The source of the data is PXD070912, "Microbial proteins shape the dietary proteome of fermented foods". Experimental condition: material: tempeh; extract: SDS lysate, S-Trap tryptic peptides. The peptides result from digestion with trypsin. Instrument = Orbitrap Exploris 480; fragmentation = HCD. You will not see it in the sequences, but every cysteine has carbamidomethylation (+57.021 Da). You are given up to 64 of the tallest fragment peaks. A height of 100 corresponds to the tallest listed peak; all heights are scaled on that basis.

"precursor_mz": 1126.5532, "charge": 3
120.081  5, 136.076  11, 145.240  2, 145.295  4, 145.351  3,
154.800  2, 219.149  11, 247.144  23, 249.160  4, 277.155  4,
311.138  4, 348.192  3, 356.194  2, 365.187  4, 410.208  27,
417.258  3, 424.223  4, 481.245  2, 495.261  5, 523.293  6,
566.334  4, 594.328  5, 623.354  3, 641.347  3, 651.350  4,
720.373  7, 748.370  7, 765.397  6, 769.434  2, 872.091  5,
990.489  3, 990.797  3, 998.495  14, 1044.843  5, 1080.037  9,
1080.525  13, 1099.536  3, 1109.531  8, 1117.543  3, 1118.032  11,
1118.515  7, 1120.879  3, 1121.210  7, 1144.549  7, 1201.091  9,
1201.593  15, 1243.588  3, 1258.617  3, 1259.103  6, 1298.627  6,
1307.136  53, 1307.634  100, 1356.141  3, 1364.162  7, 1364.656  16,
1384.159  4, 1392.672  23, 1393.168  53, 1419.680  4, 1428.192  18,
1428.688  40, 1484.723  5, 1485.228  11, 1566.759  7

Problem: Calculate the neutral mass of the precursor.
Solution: Subtract 1.00728 from the m/z and multiply the result by 3: 3376.638 Da.

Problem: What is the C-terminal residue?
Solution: It is lysine (K).

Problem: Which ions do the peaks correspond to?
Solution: y4 at 417.26, y6 at 641.35, y7 at 769.43, y17 2+ at 998.50, y18 2+ at 1080.04, y19 2+ at 1144.55, y20 2+ at 1201.09, y21 2+ at 1258.62, y22 2+ at 1307.14, y23 2+ at 1364.16, y24 2+ at 1392.67, y25 2+ at 1428.19, y26 2+ at 1484.72, b2 at 247.14, b3 at 410.21, b4 at 523.29, b5 at 594.33, b6 at 651.35, b7 at 765.40, y22-NH3 2+ at 1298.63, y24-NH3 2+ at 1384.16, y25-NH3 2+ at 1419.68, b7-NH3 at 748.37, b11-H2O at 1201.59, b12-H2O at 1364.66, a2 at 219.15, a5 at 566.33, a6 at 623.35, precursor-NH3 3+ at 1120.88, internal-YL-CO at 249.16, internal-YL at 277.16, internal-FY at 311.14, internal-YLA at 348.19, internal-LAGN at 356.19, internal-FYL at 424.22, internal-FYLA at 495.26, Imm-F at 120.08, Imm-Y at 136.08, precursor-NH3 3+ M+1 at 1121.21, y22 2+ M+1 at 1307.63, y24 2+ M+1 at 1393.17, y25 2+ M+1 at 1428.69, y26 2+ M+1 at 1485.23

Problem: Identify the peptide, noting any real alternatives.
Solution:
#1 VFYLAGNPDIEYPETMQQQQQQKSHGGRK, probability 99%

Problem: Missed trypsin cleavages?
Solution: Count: 2. Location: after K23 and R28.